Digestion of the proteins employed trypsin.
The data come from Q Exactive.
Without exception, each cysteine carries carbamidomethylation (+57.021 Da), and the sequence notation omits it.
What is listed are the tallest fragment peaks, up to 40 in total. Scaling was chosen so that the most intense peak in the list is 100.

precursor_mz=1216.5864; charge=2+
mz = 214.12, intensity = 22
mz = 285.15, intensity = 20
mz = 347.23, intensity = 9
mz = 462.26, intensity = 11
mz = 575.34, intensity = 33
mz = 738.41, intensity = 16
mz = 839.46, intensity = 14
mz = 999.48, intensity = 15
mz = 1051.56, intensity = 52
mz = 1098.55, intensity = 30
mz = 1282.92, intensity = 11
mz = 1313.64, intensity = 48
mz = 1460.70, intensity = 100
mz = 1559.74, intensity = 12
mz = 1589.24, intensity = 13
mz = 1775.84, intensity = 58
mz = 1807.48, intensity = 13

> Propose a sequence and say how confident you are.
1. VNAEGSVDTVFSQVCTYLDSLK	0.99

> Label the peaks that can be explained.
{"214.12": "b2", "285.15": "b3", "347.23": "y3", "462.26": "y4", "575.34": "y5", "738.41": "y6", "839.46": "y7", "999.48": "y8", "1098.55": "y9", "1313.64": "y11", "1460.70": "y12", "1775.84": "y15"}

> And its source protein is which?
Adenylate kinase isoenzyme 1 (Ak1, P39069), residues 173 to 194; the same sequence is also encoded elsewhere (other genes: 1).

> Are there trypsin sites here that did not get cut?
The peptide contains none.

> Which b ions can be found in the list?
b2 and b3.